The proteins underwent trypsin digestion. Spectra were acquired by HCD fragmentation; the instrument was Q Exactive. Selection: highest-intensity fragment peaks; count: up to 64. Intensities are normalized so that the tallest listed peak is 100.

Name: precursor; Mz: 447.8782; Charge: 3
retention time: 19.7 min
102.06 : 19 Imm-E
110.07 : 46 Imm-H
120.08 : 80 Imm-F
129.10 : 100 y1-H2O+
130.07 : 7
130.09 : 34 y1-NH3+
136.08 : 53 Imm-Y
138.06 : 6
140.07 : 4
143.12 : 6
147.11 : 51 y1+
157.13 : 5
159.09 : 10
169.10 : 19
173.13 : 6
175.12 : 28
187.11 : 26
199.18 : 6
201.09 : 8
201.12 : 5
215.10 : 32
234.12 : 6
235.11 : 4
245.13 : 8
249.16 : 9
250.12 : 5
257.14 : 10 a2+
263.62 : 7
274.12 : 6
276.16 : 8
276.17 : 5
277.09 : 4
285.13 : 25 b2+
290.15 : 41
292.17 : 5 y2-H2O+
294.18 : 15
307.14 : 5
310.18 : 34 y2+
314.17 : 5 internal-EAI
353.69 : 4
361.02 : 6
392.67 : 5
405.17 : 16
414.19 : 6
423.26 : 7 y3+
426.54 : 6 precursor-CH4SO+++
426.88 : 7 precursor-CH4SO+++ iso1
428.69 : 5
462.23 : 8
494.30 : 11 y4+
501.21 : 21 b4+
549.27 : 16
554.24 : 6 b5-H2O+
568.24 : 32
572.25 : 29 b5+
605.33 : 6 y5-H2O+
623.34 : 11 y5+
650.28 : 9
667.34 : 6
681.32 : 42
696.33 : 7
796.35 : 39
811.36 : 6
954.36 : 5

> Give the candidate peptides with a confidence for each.
HFTDAM(ox)EAIYK (very strong, 99%)

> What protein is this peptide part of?
Biotin and thiamin synthesis associated (Cthe_0654, A3DD60, Acetivibrio thermocellus), residues 145 to 155.

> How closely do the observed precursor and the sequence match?
Theoretical m/z 447.8763; mass error +4.2 ppm.

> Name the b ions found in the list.
b2, b4 and b5.

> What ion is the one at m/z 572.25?
The peak at m/z 572.25 comes from b5+, that is, the first 5 residues (HFTDA), charge 1+.